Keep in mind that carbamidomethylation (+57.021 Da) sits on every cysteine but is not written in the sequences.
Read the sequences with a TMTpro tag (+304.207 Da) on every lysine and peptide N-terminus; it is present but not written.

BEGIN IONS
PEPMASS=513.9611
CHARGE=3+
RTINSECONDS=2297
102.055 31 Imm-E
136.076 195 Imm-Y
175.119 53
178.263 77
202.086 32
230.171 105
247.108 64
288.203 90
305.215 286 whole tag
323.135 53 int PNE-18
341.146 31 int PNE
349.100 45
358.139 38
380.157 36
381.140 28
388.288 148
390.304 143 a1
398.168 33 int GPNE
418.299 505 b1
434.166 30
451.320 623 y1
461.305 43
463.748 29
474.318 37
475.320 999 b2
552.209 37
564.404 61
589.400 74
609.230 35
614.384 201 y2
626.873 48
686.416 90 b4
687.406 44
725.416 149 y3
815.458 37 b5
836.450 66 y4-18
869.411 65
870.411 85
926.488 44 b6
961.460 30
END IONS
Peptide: LGPNEQ[Ammonia-loss]YK [0.90]
Modifications: ammonia loss on Q6
Elemental formula: C58[13C]14H112N12[15N]4O20
Calculated monoisotopic mass: 1538.8590 Da
Share of listed intensity explained: 72%
Bonds covered: 6 of 7
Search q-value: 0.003
Residues the ladder does not order: P3-N4

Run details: Sampled organism(s): Mus musculus. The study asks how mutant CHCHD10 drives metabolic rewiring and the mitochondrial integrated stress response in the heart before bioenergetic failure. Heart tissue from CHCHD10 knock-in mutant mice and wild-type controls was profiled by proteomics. Heart tissue was minced, homogenized and lysed in 9 M urea, 50 mM Tris pH 8 with phosphatase and protease inhibitors. LC-MS/MS was run on an Orbitrap Fusion Lumos. The sample: material: heart. The proteins underwent trypsin digestion. Instrument and fragmentation method: Orbitrap Fusion Lumos, HCD.